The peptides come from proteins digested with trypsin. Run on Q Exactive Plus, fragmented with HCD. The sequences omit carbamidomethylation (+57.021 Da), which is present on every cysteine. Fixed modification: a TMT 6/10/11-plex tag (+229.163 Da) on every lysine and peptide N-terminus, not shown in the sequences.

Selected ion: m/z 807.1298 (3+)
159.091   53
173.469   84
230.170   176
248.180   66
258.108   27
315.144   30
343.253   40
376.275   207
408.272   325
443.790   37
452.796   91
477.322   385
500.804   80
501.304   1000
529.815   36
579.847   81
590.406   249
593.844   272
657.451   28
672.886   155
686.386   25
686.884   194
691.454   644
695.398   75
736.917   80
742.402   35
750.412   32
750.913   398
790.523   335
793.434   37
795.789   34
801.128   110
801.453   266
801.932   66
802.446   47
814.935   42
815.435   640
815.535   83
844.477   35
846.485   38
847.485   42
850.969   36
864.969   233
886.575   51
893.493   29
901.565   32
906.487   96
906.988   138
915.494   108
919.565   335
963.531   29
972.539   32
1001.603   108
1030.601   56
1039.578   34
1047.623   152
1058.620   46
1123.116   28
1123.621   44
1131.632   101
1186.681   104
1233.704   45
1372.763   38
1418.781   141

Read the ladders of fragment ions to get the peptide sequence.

Precursor m/z 807.1298, charge 3+, neutral mass 2418.368 Da.

The y-ion series, read from the C-terminus, with a start of 19.018 (water plus a proton):
y1 376.275: +357.257 = K(+229.16)
y2 477.322: +101.047 = T
y3 590.406: +113.084 = L/I
y4 691.454: +101.048 = T
y5 790.523: +99.069 = V
y6 919.565: +129.042 = E
y7 1047.623: +128.058 = Q
y8 1233.704: +186.081 = W
y10 1418.781: +185.077 = possibly A + N, or G + Q
Difference between MH+ and the last y ion: 1000.59 = a stretch of undetermined residues

b series from the N-terminal end, starting value H+ (1.007):
b1 343.253: +342.246 = L/I with the terminal +229.16
b3 815.535: +472.282 = possibly D + K(+229.16)
b4 886.575: +71.040 = A
b5 1001.603: +115.028 = a gap consistent with D
b6 1058.620: +57.017 = G
b7 1186.681: +128.061 = Q
b8 1372.763: +186.082 = W

Partial sequence: L(472.282 Da)A(115.028 Da)GQWQEVTLTK. L stands for leucine or isoleucine, which have the same mass.

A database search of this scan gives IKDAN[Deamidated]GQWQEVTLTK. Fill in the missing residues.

- K[TMT6plex]D: calculated 472.285, observed 472.282
- N[Deamidated]: calculated 115.027, observed 115.028
The whole peptide comes to 2418.373 Da, against 2418.368 measured.

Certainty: secure
Fragment ions: 159.091 -> imm W, 230.170 -> whole tag, 258.108 -> int(QE), 315.144 -> int(QW), 343.253 -> b1, 376.275 -> y1, 408.272 -> b3^2+, 443.790 -> b4^2+, 477.322 -> y2, 501.304 -> b5^2+, 529.815 -> b6^2+, 590.406 -> y3, 593.844 -> b7^2+, 686.884 -> b8^2+, 691.454 -> y4, 742.402 -> b9-17^2+, 750.913 -> b9^2+, 790.523 -> y5, 801.128 -> precursor-18^3+, 801.453 -> precursor-17^3+, 815.435 -> b10^2+, 815.535 -> b3, 864.969 -> b11^2+, 886.575 -> b4, 906.487 -> b12-18^2+, 906.988 -> b12-18^2+ isotope, 915.494 -> b12^2+, 919.565 -> y6, 1001.603 -> b5, 1030.601 -> y7-17, 1047.623 -> y7, 1058.620 -> b6, 1186.681 -> b7, 1233.704 -> y8, 1372.763 -> b8, 1418.781 -> y10